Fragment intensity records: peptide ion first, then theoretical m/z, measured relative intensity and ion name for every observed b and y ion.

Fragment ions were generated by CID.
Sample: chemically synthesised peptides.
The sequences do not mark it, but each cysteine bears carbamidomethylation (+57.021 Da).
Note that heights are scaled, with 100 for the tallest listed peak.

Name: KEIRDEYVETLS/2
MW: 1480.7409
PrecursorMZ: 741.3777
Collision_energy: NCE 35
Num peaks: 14
449.224 1 y4+
517.269 3 b8++
527.330 1 b4+
581.791 9 b9++
632.314 39 b10++
642.357 4 b5+
688.856 100 b11++
771.400 3 b6+
934.463 4 b7+
1033.531 12 b8+
1162.574 9 b9+
1224.611 2 y10+
1263.622 2 b10+
1353.653 2 y11+

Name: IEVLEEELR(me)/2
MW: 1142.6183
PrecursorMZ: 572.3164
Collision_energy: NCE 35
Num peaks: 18
189.135 4 y1+
243.134 53 b2+
302.219 14 y2+
342.202 36 b3+
401.719 1 y6++
431.261 10 y3+
451.253 16 y7++
455.286 17 b4+
515.774 10 y8++
560.304 36 y4+
584.329 6 b5+
689.346 60 y5+
713.372 6 b6+
802.430 68 y6+
842.414 7 b7+
901.499 100 y7+
955.498 8 b8+
1030.542 5 y8+

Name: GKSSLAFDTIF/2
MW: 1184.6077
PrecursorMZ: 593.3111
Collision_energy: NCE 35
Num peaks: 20
186.124 5 b2+
279.170 7 y2+
346.192 1 b7++
360.188 2 b4+
380.218 2 y3+
454.230 2 b9++
473.272 17 b5+
495.245 19 y4+
510.772 25 b10++
544.309 28 b6+
564.800 4 y10++
642.313 14 y5+
691.377 54 b7+
713.350 9 y6+
806.404 10 b8+
826.435 3 y7+
907.452 16 b9+
913.467 2 y8+
1000.499 5 y9+
1020.536 100 b10+

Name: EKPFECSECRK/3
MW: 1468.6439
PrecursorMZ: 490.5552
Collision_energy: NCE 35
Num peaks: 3
420.179 3 y6++
484.700 100 y7++
606.760 79 y9++

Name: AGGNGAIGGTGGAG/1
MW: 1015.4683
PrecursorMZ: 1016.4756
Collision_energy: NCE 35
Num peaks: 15
428.189 1 b6+
476.210 19 y7+
541.273 12 b7+
589.294 32 y8+
598.294 7 b8+
655.316 3 b9+
660.331 8 y9+
717.353 12 y10+
756.363 10 b10+
813.385 10 b11+
831.396 5 y11+
870.406 56 b12+
888.417 26 y12+
941.444 100 b13+
945.438 6 y13+

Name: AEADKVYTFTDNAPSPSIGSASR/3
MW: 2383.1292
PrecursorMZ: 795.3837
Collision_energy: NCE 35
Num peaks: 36
262.151 1 y2+
387.709 10 y8++
420.220 2 y4+
477.242 13 y5+
479.751 30 y10++
515.246 5 b5+
563.774 2 b10++
572.291 2 y12++
590.326 4 y6+
614.314 5 b6+
621.288 3 b11++
629.805 1 y13++
677.358 4 y7+
678.309 8 b12++
680.329 4 y14++
713.828 100 b13++
753.863 3 y15++
762.354 2 b14++
774.410 21 y8+
777.378 14 b7+
861.442 5 y9+
878.425 3 b8+
885.918 4 y17++
897.913 2 b17++
935.453 1 y18++
954.455 4 b18++
958.495 91 y10+
1025.494 4 b9+
1026.481 3 b20++
1029.532 3 y11+
1092.532 1 y21++
1126.542 2 b10+
1143.575 2 y12+
1241.568 2 b11+
1355.611 1 b12+
1426.649 16 b13+

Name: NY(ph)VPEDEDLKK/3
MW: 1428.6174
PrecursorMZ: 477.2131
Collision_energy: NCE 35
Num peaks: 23
147.113 5 y1+
194.650 2 y3++
252.163 2 y4++
275.208 2 y2+
316.684 8 y5++
358.080 31 b2+
374.198 20 y6++
388.292 6 y3+
438.719 4 y7++
457.148 24 b3+
487.245 69 y8++
503.319 7 y4+
536.780 100 y9++
554.201 2 b4+
632.361 5 y5+
642.263 2 b10++
658.294 34 y10++
683.244 6 b5+
747.388 7 y6+
798.271 5 b6+
876.431 2 y7+
973.484 6 y8+
1155.424 1 b9+

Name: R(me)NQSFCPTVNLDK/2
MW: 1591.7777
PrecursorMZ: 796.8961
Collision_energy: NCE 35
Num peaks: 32
262.140 15 y2+
285.167 2 b2+
345.195 2 y6++
375.224 15 y3+
413.226 6 b3+
489.267 45 y4+
500.258 10 b4+
503.232 8 b8++
547.271 2 y9++
552.766 6 b9++
588.335 14 y5+
590.787 4 y10++
609.788 7 b10++
647.326 40 b5+
654.816 3 y11++
666.330 25 b11++
689.383 4 y6+
711.838 7 y12++
723.843 10 b12++
786.436 35 y7+
807.357 75 b6+
904.409 3 b7+
946.466 19 y8+
1005.457 24 b8+
1093.535 5 y9+
1104.526 100 b9+
1180.567 5 y10+
1218.568 39 b10+
1308.625 2 y11+
1331.652 33 b11+
1422.668 4 y12+
1446.679 38 b12+

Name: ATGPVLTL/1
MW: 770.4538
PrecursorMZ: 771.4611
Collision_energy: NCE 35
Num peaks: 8
327.166 3 b4+
346.234 3 y3+
426.235 21 b5+
539.319 100 b6+
542.355 21 y5+
599.376 57 y6+
640.366 49 b7+
700.424 3 y7+

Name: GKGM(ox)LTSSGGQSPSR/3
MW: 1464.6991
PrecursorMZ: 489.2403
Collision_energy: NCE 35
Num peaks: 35
180.106 4 y3++
186.124 4 b2+
223.622 4 y4++
262.151 4 y2+
287.651 7 y5++
302.660 11 b6++
316.162 7 y6++
344.672 11 y7++
346.176 4 b7++
359.204 64 y3+
388.188 20 y8++
390.181 18 b4+
418.203 18 b9++
431.704 16 y9++
446.236 100 y4+
482.228 18 y10++
503.265 11 b5+
510.743 53 b11++
538.770 4 y11++
554.259 44 b12++
574.294 20 y5+
602.785 4 b13++
604.312 20 b6+
612.288 2 y12++
631.316 22 y6+
640.799 7 y13++
646.301 4 b14++
688.337 29 y7+
691.344 16 b7+
775.369 7 y8+
778.376 18 b8+
835.398 13 b9+
862.401 4 y9+
892.419 7 b10+
1020.478 2 b11+

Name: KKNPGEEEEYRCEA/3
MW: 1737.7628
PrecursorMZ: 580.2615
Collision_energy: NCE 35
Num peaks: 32
219.098 3 y2+
257.197 3 b2+
263.161 1 b5++
327.682 7 b6++
349.650 4 y5++
371.240 4 b3+
379.128 7 y3+
392.203 7 b7++
414.171 6 y6++
456.725 11 b8++
468.293 3 b4+
478.693 7 y7++
521.246 33 b9++
525.314 6 b5+
535.229 61 y4+
543.214 10 y8++
602.778 10 b10++
636.246 4 y10++
654.357 11 b6+
680.828 29 b11++
684.772 33 y11++
698.293 41 y5+
741.794 66 y12++
760.844 21 b12++
783.400 14 b7+
805.841 100 y13++
825.365 26 b13++
827.335 24 y6+
912.442 3 b8+
956.378 14 y7+
1041.485 3 b9+
1085.420 4 y8+

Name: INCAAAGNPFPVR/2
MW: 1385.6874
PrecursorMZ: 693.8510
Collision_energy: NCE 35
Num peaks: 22
228.134 3 b2+
274.187 1 y2+
371.240 54 y3+
388.165 11 b3+
459.202 7 b4+
518.309 8 y4+
530.239 14 b5+
580.287 35 y11++
601.276 20 b6+
615.361 100 y5+
637.309 10 y12++
658.298 9 b7+
729.404 25 y6+
772.341 32 b8+
786.426 87 y7+
857.463 63 y8+
869.393 4 b9+
928.500 47 y9+
999.537 42 y10+
1016.462 28 b10+
1159.568 15 y11+
1212.583 8 b12+